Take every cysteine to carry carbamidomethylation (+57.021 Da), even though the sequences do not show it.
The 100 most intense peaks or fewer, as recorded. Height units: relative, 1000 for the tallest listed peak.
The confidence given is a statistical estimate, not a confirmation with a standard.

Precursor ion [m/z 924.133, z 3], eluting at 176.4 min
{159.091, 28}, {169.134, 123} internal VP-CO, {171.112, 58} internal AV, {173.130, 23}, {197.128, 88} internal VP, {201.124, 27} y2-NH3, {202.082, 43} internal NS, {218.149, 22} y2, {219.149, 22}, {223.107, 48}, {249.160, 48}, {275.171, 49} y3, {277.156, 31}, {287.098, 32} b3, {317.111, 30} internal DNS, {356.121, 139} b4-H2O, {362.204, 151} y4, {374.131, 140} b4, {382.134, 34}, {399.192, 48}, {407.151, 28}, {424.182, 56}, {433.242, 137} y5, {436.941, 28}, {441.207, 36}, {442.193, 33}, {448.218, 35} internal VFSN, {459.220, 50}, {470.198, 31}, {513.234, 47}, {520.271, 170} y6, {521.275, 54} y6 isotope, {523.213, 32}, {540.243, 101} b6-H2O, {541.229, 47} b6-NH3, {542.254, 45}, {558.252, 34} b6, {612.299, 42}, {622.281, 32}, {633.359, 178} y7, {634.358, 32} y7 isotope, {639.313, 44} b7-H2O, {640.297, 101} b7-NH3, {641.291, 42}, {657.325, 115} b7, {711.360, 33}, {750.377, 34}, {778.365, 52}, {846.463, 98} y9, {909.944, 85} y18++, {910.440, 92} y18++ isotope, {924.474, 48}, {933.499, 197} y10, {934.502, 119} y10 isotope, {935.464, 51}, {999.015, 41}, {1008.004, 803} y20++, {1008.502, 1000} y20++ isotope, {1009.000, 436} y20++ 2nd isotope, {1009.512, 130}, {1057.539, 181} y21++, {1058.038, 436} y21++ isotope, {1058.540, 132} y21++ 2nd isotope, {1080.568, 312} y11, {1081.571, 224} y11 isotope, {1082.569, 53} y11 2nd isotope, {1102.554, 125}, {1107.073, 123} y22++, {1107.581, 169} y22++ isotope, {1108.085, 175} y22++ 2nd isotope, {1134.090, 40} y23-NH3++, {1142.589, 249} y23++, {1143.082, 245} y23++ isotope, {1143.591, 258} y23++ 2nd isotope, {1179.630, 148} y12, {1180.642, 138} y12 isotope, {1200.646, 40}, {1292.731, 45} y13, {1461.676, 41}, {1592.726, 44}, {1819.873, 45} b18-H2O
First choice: GDNSLAVVPVSDNSTLVFSNVISASGAK plus a sodium ion in place of a proton (+21.982 Da), site not determined
Est. probability: 0.90
Observed mass: 2769.377 Da

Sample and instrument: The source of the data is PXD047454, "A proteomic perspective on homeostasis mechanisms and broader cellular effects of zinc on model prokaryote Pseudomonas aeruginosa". The material is from Pseudomonas aeruginosa PAO1. Experimental condition: material: cells; medium: M9 minimal medium; time: 16 h (mid-log phase). The proteins underwent trypsin digestion. Instrument of acquisition: Q Exactive.